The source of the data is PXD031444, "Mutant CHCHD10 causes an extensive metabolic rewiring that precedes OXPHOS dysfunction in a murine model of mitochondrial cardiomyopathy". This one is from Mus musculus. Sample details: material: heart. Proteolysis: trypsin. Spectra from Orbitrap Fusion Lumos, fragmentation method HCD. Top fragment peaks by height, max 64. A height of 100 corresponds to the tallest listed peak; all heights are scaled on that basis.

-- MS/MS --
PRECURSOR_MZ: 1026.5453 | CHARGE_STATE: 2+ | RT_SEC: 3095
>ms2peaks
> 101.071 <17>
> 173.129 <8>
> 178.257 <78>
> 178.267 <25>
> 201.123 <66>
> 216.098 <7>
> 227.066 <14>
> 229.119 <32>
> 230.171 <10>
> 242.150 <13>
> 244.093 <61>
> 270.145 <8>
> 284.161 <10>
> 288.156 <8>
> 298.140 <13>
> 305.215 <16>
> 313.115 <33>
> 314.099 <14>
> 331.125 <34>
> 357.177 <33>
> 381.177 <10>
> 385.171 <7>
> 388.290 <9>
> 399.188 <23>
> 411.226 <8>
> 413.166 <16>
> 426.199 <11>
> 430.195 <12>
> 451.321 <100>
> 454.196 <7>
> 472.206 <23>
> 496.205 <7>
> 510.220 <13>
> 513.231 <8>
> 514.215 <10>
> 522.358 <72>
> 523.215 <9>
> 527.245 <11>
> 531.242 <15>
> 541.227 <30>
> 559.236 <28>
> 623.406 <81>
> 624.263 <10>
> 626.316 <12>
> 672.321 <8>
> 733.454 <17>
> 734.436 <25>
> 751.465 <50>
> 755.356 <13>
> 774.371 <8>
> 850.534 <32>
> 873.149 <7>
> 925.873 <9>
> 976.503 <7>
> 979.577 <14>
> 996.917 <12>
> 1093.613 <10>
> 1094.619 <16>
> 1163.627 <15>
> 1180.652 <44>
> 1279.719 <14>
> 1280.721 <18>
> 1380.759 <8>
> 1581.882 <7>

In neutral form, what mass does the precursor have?
Using (m/z − 1.00728) × 2, the mass is 2051.076 Da.

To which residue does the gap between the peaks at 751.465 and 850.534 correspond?
Observed difference: 99.069. Matching residue: valine (V). Residue mass: 99.068.

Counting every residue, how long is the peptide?
The peptide has 16 residues.

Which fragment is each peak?
451.321 (y1+) | 522.358 (y2+) | 623.406 (y3+) | 751.465 (y4+) | 850.534 (y5+) | 979.577 (y6+) | 1093.613 (y7+) | 1180.652 (y8+) | 1279.719 (y9+) | 1380.759 (y10+) | 229.119 (b2+) | 357.177 (b3+) | 472.206 (b4+) | 559.236 (b5+) | 672.321 (b6+) | 733.454 (y4-H2O+) | 734.436 (y4-NH3+) | 1163.627 (y8-NH3+) | 454.196 (b4-H2O+) | 541.227 (b5-H2O+) | 755.356 (b7-H2O+) | 201.123 (a2+) | 531.242 (a5+) | 216.098 (int. QD-CO) | 242.150 (int. IQ) | 244.093 (int. QD) | 270.145 (int. TVS-H2O) | 288.156 (int. TVS) | 313.115 (int. QDS-H2O) | 331.125 (int. QDS) | 430.195 (int. VSNE) | 101.071 (imm(Q)) | 305.215 (intact tag) | 1280.721 (y9+ isotope)

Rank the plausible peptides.
DIQDSLTVSNEVQTAK[+304.2071] (99%)